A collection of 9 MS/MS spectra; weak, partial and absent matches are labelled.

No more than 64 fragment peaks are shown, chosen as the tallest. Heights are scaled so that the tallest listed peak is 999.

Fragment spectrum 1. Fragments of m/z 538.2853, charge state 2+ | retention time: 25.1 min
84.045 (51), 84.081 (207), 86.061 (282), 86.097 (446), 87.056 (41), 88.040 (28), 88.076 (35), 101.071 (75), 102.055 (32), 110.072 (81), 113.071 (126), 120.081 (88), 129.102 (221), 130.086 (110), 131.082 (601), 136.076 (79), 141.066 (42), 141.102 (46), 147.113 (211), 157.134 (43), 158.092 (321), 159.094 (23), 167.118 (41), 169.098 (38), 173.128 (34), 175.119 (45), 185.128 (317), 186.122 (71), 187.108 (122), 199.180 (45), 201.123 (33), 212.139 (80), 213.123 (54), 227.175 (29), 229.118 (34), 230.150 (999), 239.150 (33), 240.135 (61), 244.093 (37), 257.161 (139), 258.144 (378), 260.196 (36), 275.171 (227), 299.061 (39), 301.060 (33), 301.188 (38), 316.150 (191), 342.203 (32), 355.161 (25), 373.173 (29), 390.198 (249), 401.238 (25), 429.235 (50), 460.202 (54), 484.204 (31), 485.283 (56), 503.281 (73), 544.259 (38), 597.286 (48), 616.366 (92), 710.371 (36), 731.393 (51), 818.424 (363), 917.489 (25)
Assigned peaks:
  147.113 y1
  275.171 y2
  390.198 y3
  503.281 y4
  616.366 y5
  731.393 y6
  818.424 y7
  917.489 y8
  258.144 b2
  460.202 b4
  129.102 y1-H2O
  130.086 y1-NH3
  257.161 y2-H2O
  373.173 y3-NH3
  240.135 b2-H2O
  131.082 a1
  230.150 a2
  169.098 int. VS-H2O
  187.108 int. VS
  199.180 int. LI-CO
  201.123 int. DL-CO
  227.175 int. LI
  229.118 int. DL
  244.093 int. DQ
  316.150 int. SDL
  342.203 int. DLI
  429.235 int. SDLI
  84.045 imm(Q-NH3)
  84.081 imm(K-NH3)
  86.097 imm(L/I)
  88.040 imm(D)
  101.071 imm(Q)
Peptide: [Carbamidomethyl]-TVSDLIDQK (0.85)
PTMs: carbamidomethylation on the N-terminus
Share of listed intensity explained: 70%
Protein match: Eukaryotic translation initiation factor 3 subunit L (EIF3L, Q9Y262)
Residues the ladder does not order: none

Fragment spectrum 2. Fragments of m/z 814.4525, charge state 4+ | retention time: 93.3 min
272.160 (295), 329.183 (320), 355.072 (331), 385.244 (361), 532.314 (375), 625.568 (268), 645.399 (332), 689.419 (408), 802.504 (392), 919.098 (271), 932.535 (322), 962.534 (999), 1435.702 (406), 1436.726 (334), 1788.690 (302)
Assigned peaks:
  689.419 y6
  802.504 y7
  962.534 y8
  272.160 b3
  385.244 b4
  645.399 b6
  329.183 int. LSQ
Peptide: ITGLLFPTSDFWHPVVTPALVC[Carbamidomethyl]LSQLLTK with an M+1 precursor (0.60)

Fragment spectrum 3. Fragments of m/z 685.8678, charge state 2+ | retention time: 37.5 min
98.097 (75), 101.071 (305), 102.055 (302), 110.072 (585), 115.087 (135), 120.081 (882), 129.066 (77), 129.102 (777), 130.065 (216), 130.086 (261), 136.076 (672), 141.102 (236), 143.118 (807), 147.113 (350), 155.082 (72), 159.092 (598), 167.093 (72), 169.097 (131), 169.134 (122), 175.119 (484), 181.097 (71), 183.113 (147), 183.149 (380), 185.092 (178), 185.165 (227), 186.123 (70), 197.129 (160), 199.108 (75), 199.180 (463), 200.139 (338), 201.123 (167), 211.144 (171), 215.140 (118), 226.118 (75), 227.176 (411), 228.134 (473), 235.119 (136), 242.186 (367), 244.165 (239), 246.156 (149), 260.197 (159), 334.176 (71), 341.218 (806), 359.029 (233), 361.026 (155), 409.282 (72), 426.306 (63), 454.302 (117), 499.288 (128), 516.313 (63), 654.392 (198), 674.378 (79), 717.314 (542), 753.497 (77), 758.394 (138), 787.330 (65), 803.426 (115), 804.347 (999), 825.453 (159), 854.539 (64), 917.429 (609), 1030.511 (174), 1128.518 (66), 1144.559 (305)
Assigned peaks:
  175.119 y1
  717.314 y6
  804.347 y7
  917.429 y8
  1030.511 y9
  1144.559 y10
  227.176 b2
  341.218 b3
  454.302 b4
  199.180 a2
  426.306 a4
  102.055 imm(E)
Peptide: ILNLLSPSD[Carbamidomethyl]GER (0.40); else ILNLLSPSDGE[Carbamidomethyl]R (0.30)
The site of the modification is ambiguous.

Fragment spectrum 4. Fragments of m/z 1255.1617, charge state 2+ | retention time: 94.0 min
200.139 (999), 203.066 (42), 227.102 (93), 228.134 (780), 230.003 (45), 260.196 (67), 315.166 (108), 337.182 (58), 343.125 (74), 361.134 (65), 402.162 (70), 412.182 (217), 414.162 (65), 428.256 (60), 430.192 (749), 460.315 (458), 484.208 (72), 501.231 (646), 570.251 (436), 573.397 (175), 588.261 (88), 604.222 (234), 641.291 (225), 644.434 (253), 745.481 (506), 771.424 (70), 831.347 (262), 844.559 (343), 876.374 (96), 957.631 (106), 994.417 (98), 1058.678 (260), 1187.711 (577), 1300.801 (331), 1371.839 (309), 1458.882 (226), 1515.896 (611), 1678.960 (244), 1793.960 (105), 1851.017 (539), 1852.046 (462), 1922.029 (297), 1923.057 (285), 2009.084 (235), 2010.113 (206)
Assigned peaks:
  260.196 y2
  460.315 y4
  573.397 y5
  644.434 y6
  745.481 y7
  844.559 y8
  957.631 y9
  1058.678 y10
  1187.711 y11
  1300.801 y12
  1371.839 y13
  1458.882 y14
  1515.896 y15
  1678.960 y16
  1851.017 y18
  1922.029 y19
  2009.084 y20
  228.134 b2
  315.166 b3
  430.192 b4
  501.231 b5
  588.261 b6
  831.347 b9
  994.417 b10
  412.182 b4-H2O
  570.251 b6-H2O
  641.291 b7-H2O
  200.139 a2
  203.066 int. SD
  361.134 int. SDAS
Peptide: [Carbamidomethyl]-AVSDASAGDYGSAIETLVTAISLIK (0.75)

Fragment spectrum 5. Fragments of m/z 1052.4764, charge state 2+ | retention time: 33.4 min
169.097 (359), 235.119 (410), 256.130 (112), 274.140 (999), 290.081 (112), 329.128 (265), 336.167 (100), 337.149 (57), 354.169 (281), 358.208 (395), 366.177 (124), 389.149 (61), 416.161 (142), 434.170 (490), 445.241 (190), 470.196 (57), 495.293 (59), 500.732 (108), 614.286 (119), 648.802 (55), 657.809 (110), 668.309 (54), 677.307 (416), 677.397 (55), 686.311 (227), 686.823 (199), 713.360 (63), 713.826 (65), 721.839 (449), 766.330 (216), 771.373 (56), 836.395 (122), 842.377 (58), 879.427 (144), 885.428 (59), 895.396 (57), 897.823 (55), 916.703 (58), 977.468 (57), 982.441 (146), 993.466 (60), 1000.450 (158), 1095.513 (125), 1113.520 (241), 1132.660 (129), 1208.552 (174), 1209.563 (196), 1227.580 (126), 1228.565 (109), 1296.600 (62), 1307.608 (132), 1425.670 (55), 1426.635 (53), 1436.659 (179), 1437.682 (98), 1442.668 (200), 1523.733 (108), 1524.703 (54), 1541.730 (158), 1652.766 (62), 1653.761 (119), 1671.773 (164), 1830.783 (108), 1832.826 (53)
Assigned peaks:
  274.140 y3
  434.170 y4
  235.119 b2
  713.360 b6
  885.428 b7
  1000.450 b8
  1113.520 b9
  1227.580 b10
  614.286 b10++
  657.809 b11++
  686.311 b12++
  1442.668 b13
  721.839 b13++
  1541.730 b14
  771.373 b14++
  1830.783 b16
  256.130 y3-H2O
  416.161 y4-H2O
  354.169 b3-H2O
  982.441 b8-H2O
  1095.513 b9-H2O
  1209.563 b10-H2O
  1296.600 b11-H2O
  648.802 b11-H2O++
  677.307 b12-H2O++
  1523.733 b14-H2O
  1524.703 b14-NH3
  1652.766 b15-H2O
  1653.761 b15-NH3
  169.097 int. PA
  290.081 int. EC[Carbamidomethyl]
  329.128 int. C[Carbamidomethyl]PA
  366.177 int. HDI
  389.149 int. VEC[Carbamidomethyl]
Peptide: HPHDIID[Carbamidomethyl]DINSGAVEC[Carbamidomethyl]PAS (0.45); else HPH[Carbamidomethyl]DIIDDINSGAVEC[Carbamidomethyl]PAS (0.10); else HPHD[Carbamidomethyl]IIDDINSGAVEC[Carbamidomethyl]PAS (0.10); else HPHDIIDD[Carbamidomethyl]INSGAVEC[Carbamidomethyl]PAS (0.05)
The site of the modification is ambiguous.

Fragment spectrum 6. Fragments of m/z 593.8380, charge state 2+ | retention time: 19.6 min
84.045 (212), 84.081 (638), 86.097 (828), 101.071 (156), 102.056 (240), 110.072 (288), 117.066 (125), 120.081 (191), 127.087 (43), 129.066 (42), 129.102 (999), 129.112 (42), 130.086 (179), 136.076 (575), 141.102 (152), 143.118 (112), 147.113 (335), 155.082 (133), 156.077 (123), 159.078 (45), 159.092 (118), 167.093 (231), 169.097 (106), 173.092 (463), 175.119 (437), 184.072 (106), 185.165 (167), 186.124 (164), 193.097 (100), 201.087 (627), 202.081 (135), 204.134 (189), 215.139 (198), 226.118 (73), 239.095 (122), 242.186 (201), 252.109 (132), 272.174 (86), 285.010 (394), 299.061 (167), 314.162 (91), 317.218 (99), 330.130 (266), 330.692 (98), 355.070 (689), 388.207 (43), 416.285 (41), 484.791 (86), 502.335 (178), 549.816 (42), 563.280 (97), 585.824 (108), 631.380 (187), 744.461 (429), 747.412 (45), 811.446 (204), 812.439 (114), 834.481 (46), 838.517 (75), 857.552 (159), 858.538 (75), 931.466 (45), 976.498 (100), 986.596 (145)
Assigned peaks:
  147.113 y1
  317.218 y3
  502.335 y4
  631.380 y5
  744.461 y6
  857.552 y7
  986.596 y8
  201.087 b2
  330.130 b3
  129.102 y1-H2O
  130.086 y1-NH3
  242.186 y2-H2O
  484.791 y8-H2O++
  173.092 a2
  84.045 imm(E-H2O)
  84.081 imm(K-NH3)
  86.097 imm(L/I)
  102.056 imm(E)
Peptide: AEEILEK[Carbamidomethyl]GLK (0.75)

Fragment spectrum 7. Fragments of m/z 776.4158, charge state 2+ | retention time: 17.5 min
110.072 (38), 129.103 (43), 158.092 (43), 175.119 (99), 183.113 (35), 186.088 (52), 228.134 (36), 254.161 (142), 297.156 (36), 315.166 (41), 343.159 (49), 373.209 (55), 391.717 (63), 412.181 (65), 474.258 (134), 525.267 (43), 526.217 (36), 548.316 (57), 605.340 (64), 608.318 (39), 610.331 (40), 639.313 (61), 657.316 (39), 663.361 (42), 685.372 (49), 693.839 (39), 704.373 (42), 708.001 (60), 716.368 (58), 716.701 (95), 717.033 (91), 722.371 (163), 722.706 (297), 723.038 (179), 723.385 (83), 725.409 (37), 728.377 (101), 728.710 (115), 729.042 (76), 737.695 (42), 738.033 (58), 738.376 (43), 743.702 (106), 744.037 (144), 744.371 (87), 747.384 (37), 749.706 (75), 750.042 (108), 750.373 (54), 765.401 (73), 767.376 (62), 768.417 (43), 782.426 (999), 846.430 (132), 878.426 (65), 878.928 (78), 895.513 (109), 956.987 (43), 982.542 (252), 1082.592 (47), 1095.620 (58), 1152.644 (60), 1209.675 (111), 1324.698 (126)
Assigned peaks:
  175.119 y1
  548.316 y4
  685.372 y5
  782.426 y6
  895.513 y7
  982.542 y8
  1095.620 y9
  1152.644 y10
  1209.675 y11
  605.340 y11++
  1324.698 y12
  228.134 b3
  343.159 b4
  657.316 b8
  158.092 y1-NH3
  765.401 y6-NH3
  639.313 b8-H2O
  315.166 a4
  608.318 int. PHSTK[Carbamidomethyl]
  110.072 imm(H)
Peptide: GAVDGGLSIPHSTK[Carbamidomethyl]R (0.50); else GAVDGGLSIPH[Carbamidomethyl]STKR (0.25)
The site of the modification is ambiguous.

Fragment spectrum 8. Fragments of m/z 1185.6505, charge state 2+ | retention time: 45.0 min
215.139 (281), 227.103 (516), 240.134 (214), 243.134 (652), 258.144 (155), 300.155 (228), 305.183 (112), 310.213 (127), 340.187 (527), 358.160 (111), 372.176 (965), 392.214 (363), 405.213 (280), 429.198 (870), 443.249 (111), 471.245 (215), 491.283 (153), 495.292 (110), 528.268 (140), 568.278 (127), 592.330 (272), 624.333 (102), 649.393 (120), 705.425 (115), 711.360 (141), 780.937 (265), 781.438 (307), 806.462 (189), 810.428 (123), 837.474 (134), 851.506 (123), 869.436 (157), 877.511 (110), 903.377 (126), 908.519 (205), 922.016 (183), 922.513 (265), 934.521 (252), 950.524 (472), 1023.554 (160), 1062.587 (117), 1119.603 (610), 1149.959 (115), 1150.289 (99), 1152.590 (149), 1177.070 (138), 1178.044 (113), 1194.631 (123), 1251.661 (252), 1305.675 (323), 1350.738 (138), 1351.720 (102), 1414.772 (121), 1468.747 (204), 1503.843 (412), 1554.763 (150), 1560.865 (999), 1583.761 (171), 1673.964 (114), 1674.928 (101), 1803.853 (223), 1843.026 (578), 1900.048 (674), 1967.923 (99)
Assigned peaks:
  495.292 y4
  624.333 y5
  908.519 y7
  1023.554 y8
  1152.590 y9
  1251.661 y10
  1350.738 y11
  1560.865 y13
  780.937 y13++
  1673.964 y14
  837.474 y14++
  1900.048 y16
  950.524 y16++
  243.134 b2
  372.176 b3
  471.245 b4
  810.428 b7
  215.139 a2
  443.249 a4
  310.213 int. PLV
  340.187 int. PEL
  358.160 int. EEV
  649.393 int. PELPLV
  781.438 y13++ M+1
Peptide: IEEVPELPLVVEDK[Carbamidomethyl]VEGYKK (0.60); else IEEVPELPLVVED[Carbamidomethyl]KVEGYKK (0.10)
The site of the modification is ambiguous.

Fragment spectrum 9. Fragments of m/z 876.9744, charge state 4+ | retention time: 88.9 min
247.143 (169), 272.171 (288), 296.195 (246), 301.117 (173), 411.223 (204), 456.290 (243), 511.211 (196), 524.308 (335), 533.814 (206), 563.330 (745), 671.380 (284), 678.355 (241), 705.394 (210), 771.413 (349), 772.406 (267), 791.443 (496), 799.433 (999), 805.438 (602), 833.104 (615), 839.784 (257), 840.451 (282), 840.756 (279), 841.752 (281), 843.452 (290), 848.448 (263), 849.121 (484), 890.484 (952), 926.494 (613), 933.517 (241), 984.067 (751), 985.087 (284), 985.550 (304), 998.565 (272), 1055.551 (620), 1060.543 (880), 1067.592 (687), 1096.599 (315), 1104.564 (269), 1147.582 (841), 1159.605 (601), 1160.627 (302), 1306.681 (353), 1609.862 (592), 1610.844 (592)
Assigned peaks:
  563.330 y4
  678.355 y5
  791.443 y6
  1067.592 y8
  705.394 y11++
  1609.862 y13
  805.438 y13++
  890.484 y15++
  1147.582 y20++
  411.223 b4
  524.308 b5
  671.380 b6
  799.433 b7
  1096.599 b10
Peptide: APEIIFQPSLIGEEQAGIAETLQYILDRYPK with an M+2 precursor (0.90)
PTMs: none
Share of listed intensity explained: 41%
Protein match: Actin-related protein 5 (ACTR5, Q9H9F9)
Residues the ladder does not order: A1-I4, P8-L10, G12-A16, G17-I18, A19-E20, T21-Q23, Y24-I25, R28-K31

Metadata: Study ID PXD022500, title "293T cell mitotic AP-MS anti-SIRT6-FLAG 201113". Sample species: Homo sapiens. The study asks how SIRT6 and the anaphase-promoting complex (APC/C) regulate each other during mitosis. HEK293T cells stably expressing FLAG-tagged SIRT6 or an empty vector were arrested in mitosis with paclitaxel, and anti-FLAG immunoprecipitates were analysed by affinity purification mass spectrometry to find SIRT6 interaction partners. The sample: strain: HEK293T; material: cells; treatment: paclitaxel (mitotic arrest); time: mitosis; medium: DMEM with 10% fetal bovine serum; extract: anti-FLAG immunoprecipitation, in-gel digest. Proteins were proteolysed with trypsin. Spectra were recorded on Q Exactive HF using HCD fragmentation.